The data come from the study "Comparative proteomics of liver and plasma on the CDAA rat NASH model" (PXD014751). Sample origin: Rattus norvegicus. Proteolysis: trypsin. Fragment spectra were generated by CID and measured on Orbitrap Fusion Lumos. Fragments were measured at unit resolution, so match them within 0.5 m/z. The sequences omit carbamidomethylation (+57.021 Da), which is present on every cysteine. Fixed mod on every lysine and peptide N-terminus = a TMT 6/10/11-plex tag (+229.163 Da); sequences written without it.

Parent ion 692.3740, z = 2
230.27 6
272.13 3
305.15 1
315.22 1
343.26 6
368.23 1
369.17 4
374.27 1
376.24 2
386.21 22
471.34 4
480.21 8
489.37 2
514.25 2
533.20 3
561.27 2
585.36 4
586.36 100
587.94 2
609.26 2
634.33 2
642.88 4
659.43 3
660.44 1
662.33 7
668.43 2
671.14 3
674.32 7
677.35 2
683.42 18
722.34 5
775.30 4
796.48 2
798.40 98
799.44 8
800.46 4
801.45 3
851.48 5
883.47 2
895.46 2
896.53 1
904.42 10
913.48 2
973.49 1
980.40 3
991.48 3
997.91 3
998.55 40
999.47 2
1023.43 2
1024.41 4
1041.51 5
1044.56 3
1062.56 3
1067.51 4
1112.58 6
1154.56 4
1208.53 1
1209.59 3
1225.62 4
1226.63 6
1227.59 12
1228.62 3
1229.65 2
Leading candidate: IQDPLSDNPR
Assignment confidence: 99%
Also possible: n/a
Mods: only the fixed ones
Calculated mass: 1382.7357 Da
Precursor error: -1.6 ppm
Source protein: Serum paraoxonase/lactonase 3 (Pon3, Q68FP2)
Species: Rattus norvegicus
Observed mass: 1382.733 Da
Order not shown by the fragments: none
Peaks accounted for: 272.13 y2+ | 343.26 b1+ | 368.23 y3-H2O+ | 369.17 y3-NH3+ | 386.21 y3+ | 471.34 b2+ | 586.36 b3+ | 683.42 b4+ | 796.48 b5+ | 798.40 y7+ | 799.44 y7+ isotope | 883.47 b6+ | 895.46 y8-H2O+ | 913.48 y8+ | 998.55 b7+ | 999.47 b7+ isotope | 1024.41 y9-NH3+ | 1041.51 y9+ | 1112.58 b8+ | 1209.59 b9+